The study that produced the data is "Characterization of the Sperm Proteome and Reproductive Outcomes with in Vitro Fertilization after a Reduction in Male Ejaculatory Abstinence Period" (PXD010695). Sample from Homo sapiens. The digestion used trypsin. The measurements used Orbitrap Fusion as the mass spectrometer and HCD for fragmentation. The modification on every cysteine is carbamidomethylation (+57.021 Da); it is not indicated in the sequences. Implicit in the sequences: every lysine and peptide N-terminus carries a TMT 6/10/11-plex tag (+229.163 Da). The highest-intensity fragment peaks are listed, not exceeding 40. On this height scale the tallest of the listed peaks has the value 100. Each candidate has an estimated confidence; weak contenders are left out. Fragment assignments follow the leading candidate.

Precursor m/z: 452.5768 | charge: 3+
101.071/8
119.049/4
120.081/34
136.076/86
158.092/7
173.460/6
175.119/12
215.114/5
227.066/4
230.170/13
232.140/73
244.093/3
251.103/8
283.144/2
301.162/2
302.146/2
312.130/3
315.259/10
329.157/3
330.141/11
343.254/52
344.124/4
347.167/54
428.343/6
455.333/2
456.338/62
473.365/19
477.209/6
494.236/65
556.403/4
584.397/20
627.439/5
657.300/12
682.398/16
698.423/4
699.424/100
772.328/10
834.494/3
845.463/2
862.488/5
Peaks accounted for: 699.424 = b4, 136.076 = immonium Y, 232.140 = y2, 494.236 = y4, 456.338 = b2, 347.167 = y3, 343.254 = b1, 120.081 = immonium F, 584.397 = b3, 682.398 = b4-NH3, 230.170 = cleaved tag, 657.300 = y5, 175.119 = y1, 330.141 = y3-NH3, 315.259 = a1, 772.328 = y6, 101.071 = immonium Q, 158.092 = y1-NH3, 428.343 = a2, 477.209 = y4-NH3, 862.488 = b5, 215.114 = y2-NH3, 556.403 = a3, 329.157 = y5^2+, 244.093 = internal QD, 834.494 = a5, 845.463 = b5-NH3
Best match: LLQDYFN(deam)GR (very strong)
Modifications: deamidation on N7
Formula: C59[13C]4H95N14[15N]O18
Explained intensity: 91%
Protein: Heat shock 70 kDa protein 1-like (HSPA1L, P34931)
Residues: 351-359
Species: Homo sapiens
Observed mass: 1354.709 Da